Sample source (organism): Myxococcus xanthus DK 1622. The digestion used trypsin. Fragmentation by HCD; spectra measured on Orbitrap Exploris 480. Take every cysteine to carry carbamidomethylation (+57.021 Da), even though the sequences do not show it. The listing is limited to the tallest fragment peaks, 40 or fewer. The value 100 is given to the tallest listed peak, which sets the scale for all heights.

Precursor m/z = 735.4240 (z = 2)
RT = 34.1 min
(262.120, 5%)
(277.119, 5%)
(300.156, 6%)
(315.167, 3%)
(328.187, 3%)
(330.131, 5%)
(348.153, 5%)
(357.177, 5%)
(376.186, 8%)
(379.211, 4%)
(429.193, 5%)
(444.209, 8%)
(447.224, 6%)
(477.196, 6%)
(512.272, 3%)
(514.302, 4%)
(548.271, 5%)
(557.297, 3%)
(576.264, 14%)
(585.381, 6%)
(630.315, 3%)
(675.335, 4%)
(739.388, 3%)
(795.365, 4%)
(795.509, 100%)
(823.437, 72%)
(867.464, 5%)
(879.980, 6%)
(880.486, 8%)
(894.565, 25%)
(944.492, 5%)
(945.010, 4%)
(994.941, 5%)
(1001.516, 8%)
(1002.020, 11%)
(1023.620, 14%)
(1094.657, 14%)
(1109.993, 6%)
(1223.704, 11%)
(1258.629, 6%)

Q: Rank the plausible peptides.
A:
- VFEAEVPLPTVLR | 99%

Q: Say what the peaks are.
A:
795.51,y7
894.57,y8
1094.66,y10
576.26,b5
1023.62,y9
1223.70,y11
376.19,b3
447.22,b4
300.16,AEV internal
477.20,FEAE internal
585.38,y5
348.15,FEA internal
867.46,b8-H2O
277.12,FE internal
330.13,EAE internal
548.27,a5
675.34,b6

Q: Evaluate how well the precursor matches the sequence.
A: Taking 735.4218 as the calculated m/z, the error equals +3.0 ppm.